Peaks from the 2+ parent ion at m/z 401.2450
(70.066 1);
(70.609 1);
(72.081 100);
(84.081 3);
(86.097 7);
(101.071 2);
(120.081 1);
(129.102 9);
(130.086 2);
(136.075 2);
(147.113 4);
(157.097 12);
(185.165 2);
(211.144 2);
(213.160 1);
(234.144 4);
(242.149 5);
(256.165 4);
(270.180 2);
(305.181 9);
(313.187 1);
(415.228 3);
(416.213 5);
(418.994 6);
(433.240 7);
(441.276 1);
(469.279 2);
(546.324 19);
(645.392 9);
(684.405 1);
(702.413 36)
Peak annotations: y1 +K (147.113); y2 +S (234.144); y3 +A (305.181); y4 +Q (433.240); y5 +L (546.324); y6 +V (645.392); y7 +G (702.413); b2 +VG (157.097); b3 +V (256.165); y1-NH3 (130.086); y4-H2O (415.228); y4-NH3 (416.213); y7-H2O (684.405); a2 (129.102); internal VL-CO (185.165); internal VL (213.160); internal LQ (242.149); internal GVL (270.180); internal LQA (313.187); V immonium (72.081); K-NH3 immonium (84.081); L/I immonium (86.097); Q immonium (101.071)
Hits: {"VGVLQASK": "secure, 99%"}
Modifications: none; Precursor mass error: -0.2 ppm; Intensity explained: 94%; Cleavages seen: 7 of 7; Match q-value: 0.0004; Neutral mass: 800.475 Da

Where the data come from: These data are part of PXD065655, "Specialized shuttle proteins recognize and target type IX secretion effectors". The specimen is from Flavobacterium johnsoniae. Sample details: strain: CJ1827 (streptomycin-resistant derivative of ATCC 17061); material: cell lysate; medium: Casitone Yeast Extract (CYE); extract: anti-GFP co-immunoprecipitation after DSSO cross-linking. Proteins were subjected to digestion with trypsin. Instrument used: Q Exactive Plus. Multiply charged fragments may be listed at their singly charged m/z, since the data were charge-deconvoluted.